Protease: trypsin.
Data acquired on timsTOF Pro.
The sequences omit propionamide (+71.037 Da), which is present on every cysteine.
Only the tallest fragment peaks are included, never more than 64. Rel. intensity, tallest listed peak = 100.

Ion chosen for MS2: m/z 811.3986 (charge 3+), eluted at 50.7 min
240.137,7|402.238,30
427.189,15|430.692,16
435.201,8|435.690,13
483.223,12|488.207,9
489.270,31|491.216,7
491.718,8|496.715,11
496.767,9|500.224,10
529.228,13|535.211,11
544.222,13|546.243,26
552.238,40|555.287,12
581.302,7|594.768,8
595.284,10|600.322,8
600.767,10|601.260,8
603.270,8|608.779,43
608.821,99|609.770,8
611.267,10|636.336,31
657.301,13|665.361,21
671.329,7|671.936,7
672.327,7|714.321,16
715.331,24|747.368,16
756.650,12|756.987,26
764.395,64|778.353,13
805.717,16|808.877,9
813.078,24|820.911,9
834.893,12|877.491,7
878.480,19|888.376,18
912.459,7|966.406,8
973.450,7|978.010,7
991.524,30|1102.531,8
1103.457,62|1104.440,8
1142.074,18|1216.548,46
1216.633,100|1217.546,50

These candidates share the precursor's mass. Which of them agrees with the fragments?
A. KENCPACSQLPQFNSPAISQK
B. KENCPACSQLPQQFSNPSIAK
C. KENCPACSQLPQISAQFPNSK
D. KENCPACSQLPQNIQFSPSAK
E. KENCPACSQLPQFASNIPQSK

D
Matching the b and y ions to the spectrum gives 13 for A, 13 for B, 13 for C, 20 for D and 13 for E.

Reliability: 0.99
Peak annotations:
y4 402.238
y5 489.270
y6 636.336
y7 764.395
y8 877.491
y9 991.524
y11 1216.633
y11^2 608.821
y12^2 665.361
b4 546.243
b6 714.321
b7 888.376
b8^2 488.207
b9 1103.457
b9^2 552.238
b10 1216.548
b10^2 608.779
b11^2 657.301
b13^2 778.353
b14^2 834.893
y7-NH3 747.368
b2-H2O 240.137
b7-H2O^2 435.690
p-NH3^3 805.717
internal PQNIQ 581.302
b10 M+1 1217.546